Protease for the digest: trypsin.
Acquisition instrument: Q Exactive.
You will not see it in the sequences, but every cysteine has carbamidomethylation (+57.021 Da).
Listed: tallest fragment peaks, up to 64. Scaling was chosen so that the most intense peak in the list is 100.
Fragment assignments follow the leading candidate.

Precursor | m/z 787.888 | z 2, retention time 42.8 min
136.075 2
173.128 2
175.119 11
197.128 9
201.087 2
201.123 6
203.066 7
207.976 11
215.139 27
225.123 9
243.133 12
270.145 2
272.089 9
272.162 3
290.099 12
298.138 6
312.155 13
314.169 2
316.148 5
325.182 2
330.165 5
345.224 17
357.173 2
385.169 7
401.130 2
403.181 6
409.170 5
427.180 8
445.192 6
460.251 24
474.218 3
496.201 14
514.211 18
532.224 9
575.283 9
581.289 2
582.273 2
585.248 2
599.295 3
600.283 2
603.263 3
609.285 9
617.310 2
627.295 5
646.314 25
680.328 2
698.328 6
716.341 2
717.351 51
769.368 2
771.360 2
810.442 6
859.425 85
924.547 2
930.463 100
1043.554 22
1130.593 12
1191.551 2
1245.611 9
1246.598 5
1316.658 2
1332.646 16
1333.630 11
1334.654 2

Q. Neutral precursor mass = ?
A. That works out to 1573.761 Da: (m/z − 1.00728) × 2.

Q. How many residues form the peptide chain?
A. It contains 16 residues.

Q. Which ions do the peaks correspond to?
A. 175.119 -> y1 +R; 345.224 -> y3 +AV; 460.251 -> y4 +D; 575.283 -> y5 +D; 646.314 -> y6 +A; 717.351 -> y7 +A; 859.425 -> y9 +AA; 930.463 -> y10 +A; 1043.554 -> y11 +L; 1245.611 -> y13 +DS; 1332.646 -> y14 +S; 243.133 -> b2 +EL; 330.165 -> b3 +S; 445.192 -> b4 +D; 532.224 -> b5 +S; 716.341 -> b7 +LA; 771.360 -> y8-NH3; 225.123 -> b2-H2O; 312.155 -> b3-H2O; 427.180 -> b4-H2O; 514.211 -> b5-H2O; 627.295 -> b6-H2O; 698.328 -> b7-H2O; 769.368 -> b8-H2O; 215.139 -> a2; 173.128 -> int LS-CO; 201.123 -> int LS; 203.066 -> int SD; 272.089 -> int SDS-H2O; 272.162 -> int SLA; 290.099 -> int SDS; 298.138 -> int LSD-H2O; 316.148 -> int LSD; 403.181 -> int LSDS

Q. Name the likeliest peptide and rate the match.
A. ELSDSLAAAAADDAVR (confidence 0.99)

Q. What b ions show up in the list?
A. b2, b3, b4, b5 and b7.

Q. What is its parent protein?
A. Enoyl-CoA hydratase (RAM_34200, A0A9R0UC17), residues 35 to 50.